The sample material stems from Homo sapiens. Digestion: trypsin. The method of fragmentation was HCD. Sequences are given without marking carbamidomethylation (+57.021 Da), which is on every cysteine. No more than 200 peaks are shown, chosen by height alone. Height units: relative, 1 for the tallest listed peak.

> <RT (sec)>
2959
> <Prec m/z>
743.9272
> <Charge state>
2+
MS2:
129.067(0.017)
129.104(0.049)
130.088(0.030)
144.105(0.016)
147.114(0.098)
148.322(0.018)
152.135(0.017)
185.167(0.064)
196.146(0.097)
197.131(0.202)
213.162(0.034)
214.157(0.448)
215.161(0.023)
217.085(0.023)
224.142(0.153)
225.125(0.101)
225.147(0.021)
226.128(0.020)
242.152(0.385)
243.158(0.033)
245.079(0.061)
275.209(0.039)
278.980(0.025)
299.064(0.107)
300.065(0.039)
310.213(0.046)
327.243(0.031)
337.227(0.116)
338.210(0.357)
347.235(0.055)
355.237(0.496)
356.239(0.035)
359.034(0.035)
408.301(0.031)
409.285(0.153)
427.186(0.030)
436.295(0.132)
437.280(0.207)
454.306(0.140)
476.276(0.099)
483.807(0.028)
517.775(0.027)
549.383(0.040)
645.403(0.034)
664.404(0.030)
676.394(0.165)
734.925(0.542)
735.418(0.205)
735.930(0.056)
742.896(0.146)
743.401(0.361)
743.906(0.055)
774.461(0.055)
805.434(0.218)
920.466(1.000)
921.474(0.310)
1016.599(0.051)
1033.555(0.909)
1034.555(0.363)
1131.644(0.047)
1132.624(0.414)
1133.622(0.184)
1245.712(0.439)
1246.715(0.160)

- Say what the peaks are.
  y1-H2O 129.10, y1-NH3 130.09, y1 147.11, int(LV-CO) 185.17, int(LV) 213.16, a2 214.16, a2 13C 215.16, int(ES) 217.09, b2-H2O 224.14, b2-NH3 225.13, b2-H2O 13C 225.15, b2-NH3 13C 226.13, b2 242.15, b2 13C 243.16, int(N(deam)E) 245.08, a3 327.24, b3-H2O 337.23, b3-NH3 338.21, y3 347.24, b3 355.24, b3 13C 356.24, b4-H2O 436.30, b4-NH3 437.28, b4 454.31, y4 476.28, b5-H2O 549.38, b6-H2O 664.40, y6 676.39, precursor-H2O^2 734.93, y7 805.43, y8 920.47, y8 13C 921.47, y9 1033.56, y9 13C 1034.56, y10 1132.62, y10 13C 1133.62, y11 1245.71, y11 13C 1246.72

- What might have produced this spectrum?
  QLLVIN(deam)ESIESIK
Match probability: 99%